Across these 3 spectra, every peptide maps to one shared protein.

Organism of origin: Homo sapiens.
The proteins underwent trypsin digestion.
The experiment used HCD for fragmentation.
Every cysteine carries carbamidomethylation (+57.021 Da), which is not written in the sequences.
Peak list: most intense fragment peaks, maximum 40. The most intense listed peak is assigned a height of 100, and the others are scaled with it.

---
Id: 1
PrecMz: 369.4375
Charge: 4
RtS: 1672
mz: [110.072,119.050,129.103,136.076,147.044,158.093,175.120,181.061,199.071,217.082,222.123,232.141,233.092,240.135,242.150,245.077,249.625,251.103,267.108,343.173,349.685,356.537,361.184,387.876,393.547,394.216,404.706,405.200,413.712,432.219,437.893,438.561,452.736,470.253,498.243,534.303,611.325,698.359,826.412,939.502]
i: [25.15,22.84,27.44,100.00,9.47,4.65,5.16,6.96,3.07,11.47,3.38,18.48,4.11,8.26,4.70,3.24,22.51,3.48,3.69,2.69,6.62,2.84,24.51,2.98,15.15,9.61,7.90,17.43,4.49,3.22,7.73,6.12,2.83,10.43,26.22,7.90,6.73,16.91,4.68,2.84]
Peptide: YDEKLQSLHEGR
Estimated confidence: near certain
What each peak is: 175.12 = y1 +R; 232.14 = y2 +G; 361.18 = y3 +E; 498.24 = y4 +H; 249.63 = y4++; 611.33 = y5 +L; 698.36 = y6 +S; 349.69 = y6++; 826.41 = y7 +Q; 413.71 = y7++; 939.50 = y8 +L; 470.25 = y8++; 534.30 = y9++ +K; 356.54 = y9+++; 437.89 = y11+++ +DE; 158.09 = y1-NH3; 343.17 = y3-H2O; 404.71 = y7-H2O++; 405.20 = y7-NH3++; 251.10 = a2; 217.08 = int(DE-CO); 242.15 = int(LQ); 245.08 = int(DE); 267.11 = int(HE); 110.07 = immonium H; 136.08 = immonium Y

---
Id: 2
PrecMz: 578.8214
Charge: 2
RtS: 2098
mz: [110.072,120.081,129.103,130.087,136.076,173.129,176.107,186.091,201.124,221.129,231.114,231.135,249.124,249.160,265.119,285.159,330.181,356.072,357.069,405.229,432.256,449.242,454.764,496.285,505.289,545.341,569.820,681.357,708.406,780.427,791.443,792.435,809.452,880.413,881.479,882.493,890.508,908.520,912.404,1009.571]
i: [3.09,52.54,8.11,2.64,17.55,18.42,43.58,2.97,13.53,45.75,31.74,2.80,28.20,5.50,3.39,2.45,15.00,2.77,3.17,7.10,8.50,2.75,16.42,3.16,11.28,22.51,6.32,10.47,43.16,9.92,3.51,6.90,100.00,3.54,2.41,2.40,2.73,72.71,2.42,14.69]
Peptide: FTVTYLREK
Estimated confidence: near certain
What each peak is: 432.26 = y3 +REK; 545.34 = y4 +L; 708.41 = y5 +Y; 809.45 = y6 +T; 405.23 = y6++; 908.52 = y7 +V; 454.76 = y7++; 1009.57 = y8 +T; 505.29 = y8++; 249.12 = b2 +FT; 449.24 = b4 +VT; 129.10 = y1-H2O; 130.09 = y1-NH3; 791.44 = y6-H2O; 890.51 = y7-H2O; 496.29 = y8-H2O++; 231.11 = b2-H2O; 330.18 = b3-H2O; 221.13 = a2; 569.82 = p-H2O++; 173.13 = int(TV-CO); 201.12 = int(TV); 265.12 = int(TY); 120.08 = immonium F; 136.08 = immonium Y

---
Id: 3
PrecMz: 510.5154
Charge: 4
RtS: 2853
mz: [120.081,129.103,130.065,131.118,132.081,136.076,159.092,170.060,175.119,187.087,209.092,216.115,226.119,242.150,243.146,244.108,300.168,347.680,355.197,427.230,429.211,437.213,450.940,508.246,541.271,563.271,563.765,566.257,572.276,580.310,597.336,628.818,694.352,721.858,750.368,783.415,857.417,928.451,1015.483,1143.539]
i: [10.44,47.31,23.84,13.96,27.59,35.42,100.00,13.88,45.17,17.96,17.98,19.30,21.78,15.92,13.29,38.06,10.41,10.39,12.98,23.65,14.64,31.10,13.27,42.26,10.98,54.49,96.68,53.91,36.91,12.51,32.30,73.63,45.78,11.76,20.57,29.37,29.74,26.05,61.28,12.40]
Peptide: NKPSLGWLQSAYKEFDR
Estimated confidence: near certain
What each peak is: 175.12 = y1 +R; 437.21 = y3 +FD; 566.26 = y4 +E; 694.35 = y5 +K; 347.68 = y5++; 857.42 = y6 +Y; 429.21 = y6++; 928.45 = y7 +A; 1015.48 = y8 +S; 508.25 = y8++; 1143.54 = y9 +Q; 572.28 = y9++; 628.82 = y10++ +L; 721.86 = y11++ +W; 750.37 = y12++ +G; 243.15 = b2 +NK; 427.23 = b4 +PS; 597.34 = b6 +LG; 783.42 = b7 +W; 563.27 = y9-H2O++; 563.77 = y9-NH3++; 226.12 = b2-NH3; 580.31 = b6-NH3; 216.12 = int(GW-CO); 242.15 = int(LQ); 244.11 = int(GW); 355.20 = int(PSLG); 120.08 = immonium F; 136.08 = immonium Y; 159.09 = immonium W

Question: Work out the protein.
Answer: Rho GTPase-activating protein 8 (ARHGAP8, P85298).

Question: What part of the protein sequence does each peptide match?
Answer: NKPSLGWLQSAYKEFDR (83-99), YDEKLQSLHEGR (194-205), FTVTYLREK (246-254).

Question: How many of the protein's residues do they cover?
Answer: Of the 464 residues in the protein, the peptides cover 38, or 8%.